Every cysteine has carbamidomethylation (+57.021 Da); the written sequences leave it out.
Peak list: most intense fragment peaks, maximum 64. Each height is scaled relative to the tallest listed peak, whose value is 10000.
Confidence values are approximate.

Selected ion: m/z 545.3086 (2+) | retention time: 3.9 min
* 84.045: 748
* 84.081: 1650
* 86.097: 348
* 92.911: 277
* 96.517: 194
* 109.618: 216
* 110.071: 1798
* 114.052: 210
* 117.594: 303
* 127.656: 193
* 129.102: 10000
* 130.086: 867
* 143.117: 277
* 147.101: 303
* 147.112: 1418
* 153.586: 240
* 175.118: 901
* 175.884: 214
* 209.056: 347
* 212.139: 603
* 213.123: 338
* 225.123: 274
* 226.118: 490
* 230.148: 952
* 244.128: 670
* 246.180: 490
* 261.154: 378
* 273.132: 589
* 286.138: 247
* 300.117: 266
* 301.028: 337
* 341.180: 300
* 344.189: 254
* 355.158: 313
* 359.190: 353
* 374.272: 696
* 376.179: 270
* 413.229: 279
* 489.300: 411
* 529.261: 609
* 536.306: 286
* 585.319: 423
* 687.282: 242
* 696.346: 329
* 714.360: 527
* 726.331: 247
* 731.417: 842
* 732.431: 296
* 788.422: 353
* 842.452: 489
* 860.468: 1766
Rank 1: TKELEDKVK (confidence 99%)
PTMs: none
Explained intensity: 64%
Protein match: Uncharacterized protein (NITMOv2_0954, A0A0K2G8V4)
Position in protein: 92-100
Taxon: Nitrospira moscoviensis
Precursor neutral mass: 1088.603 Da
Annotated peaks: immonium E-H2O (84.045), immonium K-NH3 (84.081), immonium L/I (86.097), y1-H2O (129.102), y1-NH3 (130.086), y1 (147.112), b2-H2O (212.139), b2-NH3 (213.123), b2 (230.148), y2 (246.180), b3-H2O (341.180), b3 (359.190), y3 (374.272), y4 (489.300), precursor-H2O²⁺ (536.306), y6 (731.417), y7-H2O (842.452), y7 (860.468)

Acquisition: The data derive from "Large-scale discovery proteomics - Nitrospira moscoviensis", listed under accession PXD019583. The material is from Nitrospira moscoviensis. Conditions of this sample: run type: fraction series; strain: M-1; genome: NZ_CP011801.1; material: cells; medium: NOB mineral salts medium with nitrite; setting: membrane bioreactor, steady state; extract: soluble protein fraction, high pH reversed-phase fractionated; fraction: high pH fraction 8. The sample was digested using trypsin. Note that the instrument was Q Exactive.